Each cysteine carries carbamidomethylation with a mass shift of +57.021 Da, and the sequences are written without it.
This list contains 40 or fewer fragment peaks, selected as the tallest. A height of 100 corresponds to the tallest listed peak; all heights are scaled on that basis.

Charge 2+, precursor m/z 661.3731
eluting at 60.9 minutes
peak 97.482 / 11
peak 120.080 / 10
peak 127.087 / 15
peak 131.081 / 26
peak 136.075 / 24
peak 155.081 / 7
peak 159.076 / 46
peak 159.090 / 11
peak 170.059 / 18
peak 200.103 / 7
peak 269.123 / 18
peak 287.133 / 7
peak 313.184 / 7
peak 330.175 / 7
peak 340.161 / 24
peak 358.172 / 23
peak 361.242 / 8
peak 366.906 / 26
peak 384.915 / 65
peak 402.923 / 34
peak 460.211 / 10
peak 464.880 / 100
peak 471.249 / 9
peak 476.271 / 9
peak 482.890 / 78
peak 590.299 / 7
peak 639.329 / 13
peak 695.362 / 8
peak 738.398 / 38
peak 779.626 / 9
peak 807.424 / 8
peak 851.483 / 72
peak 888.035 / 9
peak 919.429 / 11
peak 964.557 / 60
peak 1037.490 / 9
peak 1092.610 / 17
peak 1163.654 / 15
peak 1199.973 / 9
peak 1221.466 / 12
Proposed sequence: SAAGAIIVYDITK (almost certain, 99%)
Modified residues: none
Intensity explained: 48%
Cleavages seen: 9 of 12
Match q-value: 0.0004
Precursor neutral mass: 1320.732 Da
Order taken from the database: S1-A2, I11-K13
Fragment assignments:
131.08 a2
136.08 imm(Y)
159.08 b2
200.10 int AAG
269.12 b4-H2O
287.13 b4
313.18 int AGAI
330.18 a5
340.16 b5-H2O
358.17 b5
361.24 y3
471.25 b6
476.27 y4
639.33 y5
738.40 y6
851.48 y7
964.56 y8
1092.61 y10
1163.65 y11

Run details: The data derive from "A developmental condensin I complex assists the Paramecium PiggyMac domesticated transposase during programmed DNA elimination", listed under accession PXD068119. Sample from Paramecium tetraurelia. For digestion, trypsin was used. Instrument | timsTOF Pro 2.